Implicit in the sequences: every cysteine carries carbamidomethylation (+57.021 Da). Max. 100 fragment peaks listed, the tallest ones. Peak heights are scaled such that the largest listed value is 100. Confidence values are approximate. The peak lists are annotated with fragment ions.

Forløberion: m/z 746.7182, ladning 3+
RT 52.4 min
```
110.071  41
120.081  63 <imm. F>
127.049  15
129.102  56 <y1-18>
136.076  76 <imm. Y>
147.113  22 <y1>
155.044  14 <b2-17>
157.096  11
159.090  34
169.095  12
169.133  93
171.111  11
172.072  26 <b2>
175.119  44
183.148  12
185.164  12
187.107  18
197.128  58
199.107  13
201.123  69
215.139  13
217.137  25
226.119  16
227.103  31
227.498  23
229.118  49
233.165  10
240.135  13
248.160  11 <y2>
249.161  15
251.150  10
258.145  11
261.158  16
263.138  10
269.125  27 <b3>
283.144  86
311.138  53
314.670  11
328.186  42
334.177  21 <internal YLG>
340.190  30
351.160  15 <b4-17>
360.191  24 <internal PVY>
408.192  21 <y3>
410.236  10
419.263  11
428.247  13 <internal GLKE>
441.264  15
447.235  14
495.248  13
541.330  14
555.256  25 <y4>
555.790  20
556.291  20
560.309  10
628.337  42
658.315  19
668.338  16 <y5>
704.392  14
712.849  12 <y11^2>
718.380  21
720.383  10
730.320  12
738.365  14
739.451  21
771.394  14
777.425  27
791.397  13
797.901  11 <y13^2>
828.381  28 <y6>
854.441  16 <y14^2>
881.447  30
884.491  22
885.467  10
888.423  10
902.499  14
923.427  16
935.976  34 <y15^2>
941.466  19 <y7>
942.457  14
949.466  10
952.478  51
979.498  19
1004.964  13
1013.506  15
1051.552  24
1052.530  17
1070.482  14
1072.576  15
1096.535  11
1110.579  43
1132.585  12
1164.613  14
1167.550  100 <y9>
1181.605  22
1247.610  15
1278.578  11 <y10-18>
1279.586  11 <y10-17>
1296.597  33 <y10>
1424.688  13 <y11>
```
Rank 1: GNPVYLGLKEPELCLFCTK, probability 99%
Modifications: only the fixed ones
Molecular formula: C101H160N24O29S2
Monoisotopic mass: 2237.1224 Da
Error: +4.6 ppm
Explained intensity: 30%
Bonds covered: 15 of 18
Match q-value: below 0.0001

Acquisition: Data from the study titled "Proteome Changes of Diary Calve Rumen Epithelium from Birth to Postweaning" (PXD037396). The biological material was derived from Bos taurus. Experimental condition: strain: Holstein; material: rumen epithelium. Digestion protease: trypsin. Which instrument and fragmentation? Q Exactive HF and HCD.